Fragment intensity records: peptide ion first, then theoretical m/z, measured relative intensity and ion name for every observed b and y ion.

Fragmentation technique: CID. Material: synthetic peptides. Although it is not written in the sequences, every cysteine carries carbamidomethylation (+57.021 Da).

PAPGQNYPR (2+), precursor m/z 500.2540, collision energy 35
169.097	30	b2+
175.119	1	y1+
266.150	1	b3+
272.172	12	y2+
323.171	1	b4+
339.172	1	y5++
367.683	1	y6++
416.209	999	y7++
435.235	6	y3+
451.230	3	b5+
451.728	41	y8++
549.278	8	y4+
565.273	2	b6+
677.337	7	y5+
728.336	5	b7+
734.358	13	y6+
825.389	1	b8+
831.411	190	y7+
902.448	5	y8+

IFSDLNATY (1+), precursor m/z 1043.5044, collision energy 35
348.192	5	b3+
354.166	6	y3+
463.219	139	b4+
468.209	52	y4+
576.303	163	b5+
581.293	57	y5+
690.346	296	b6+
696.320	64	y6+
761.383	937	b7+
783.352	154	y7+
862.430	999	b8+
930.420	27	y8+

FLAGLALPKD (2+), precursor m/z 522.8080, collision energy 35
261.160	276	b2+
262.140	63	y2+
272.160	1	y5++
328.703	3	y6++
332.197	71	b3+
357.213	2	y7++
359.193	524	y3+
389.218	38	b4+
392.732	27	y8++
449.274	5	y9++
456.289	86	b9++
472.277	175	y4+
502.302	177	b5+
543.314	258	y5+
573.340	174	b6+
656.398	56	y6+
686.424	454	b7+
713.419	220	y7+
783.476	38	b8+
784.456	999	y8+
897.540	20	y9+
911.571	14	b9+

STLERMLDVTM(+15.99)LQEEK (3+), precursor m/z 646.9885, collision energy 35
189.087	43	b2+
203.103	5	y3++
267.132	23	y4++
276.155	164	y2+
294.161	21	b5++
302.171	28	b3+
397.192	116	y6++
405.198	383	y3+
416.223	172	b7++
431.214	62	b4+
447.715	292	y7++
473.737	189	b8++
497.250	246	y8++
523.271	486	b9++
533.257	507	y4+
554.763	328	y9++
573.795	434	b10++
587.315	115	b5+
611.305	213	y10++
647.312	11	b11++
676.825	84	y11++
703.855	570	b12++
718.355	142	b6+
754.876	156	y12++
767.884	784	b13++
793.376	515	y6+
819.397	406	y13++
831.439	363	b7+
832.405	609	b14++
875.939	999	y14++
894.424	638	y7+
896.926	572	b15++
926.463	193	y15++
946.466	352	b8+
993.492	86	y8+
1045.535	435	b9+
1108.519	254	y9+
1146.582	84	b10+
1221.603	16	y10+
1293.618	46	b11+
1406.702	2	b12+